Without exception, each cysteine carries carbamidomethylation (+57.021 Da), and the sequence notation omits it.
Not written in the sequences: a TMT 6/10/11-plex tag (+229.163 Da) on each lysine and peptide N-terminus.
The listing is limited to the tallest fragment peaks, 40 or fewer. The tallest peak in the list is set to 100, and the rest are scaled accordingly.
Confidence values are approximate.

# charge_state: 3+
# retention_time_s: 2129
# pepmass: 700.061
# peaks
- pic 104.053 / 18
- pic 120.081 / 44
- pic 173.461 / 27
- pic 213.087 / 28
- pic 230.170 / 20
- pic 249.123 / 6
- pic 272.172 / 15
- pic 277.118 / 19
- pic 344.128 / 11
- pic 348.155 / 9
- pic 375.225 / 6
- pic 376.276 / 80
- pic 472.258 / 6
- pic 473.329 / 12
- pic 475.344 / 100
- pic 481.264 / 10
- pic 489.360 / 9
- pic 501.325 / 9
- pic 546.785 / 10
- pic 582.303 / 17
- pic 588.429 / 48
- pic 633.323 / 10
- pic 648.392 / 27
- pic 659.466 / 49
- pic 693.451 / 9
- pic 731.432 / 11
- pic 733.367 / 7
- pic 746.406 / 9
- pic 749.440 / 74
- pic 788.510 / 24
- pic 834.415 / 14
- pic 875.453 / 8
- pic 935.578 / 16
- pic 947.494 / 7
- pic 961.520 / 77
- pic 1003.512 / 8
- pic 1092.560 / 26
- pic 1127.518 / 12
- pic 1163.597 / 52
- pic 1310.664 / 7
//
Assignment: TGLFTPDMAFEAIVK, 99%
Elemental formula: C92[13C]8H158N18[15N]2O26S
Backbone bonds with an ion: 11 of 14
Neutral mass: 2097.161 Da
Residues whose order the peaks leave open: T1-L3, P6-D7
Assigned peaks:
104.053,immonium M
120.081,immonium F
213.087,int. PD
230.170,intact tag
249.123,int. FT
277.118,int. FE
344.128,int. PDM
348.155,int. AFE
376.276,y1
473.329,a3
475.344,y2
501.325,b3
588.429,y3
648.392,b4
659.466,y4
731.432,b5-18
749.440,b5
788.510,y5
935.578,y6
961.520,b7
1092.560,b8
1163.597,b9
1310.664,b10

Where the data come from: The sample was taken from Homo sapiens. The sample was digested using trypsin. Spectra were acquired by HCD fragmentation; the instrument was Orbitrap Fusion.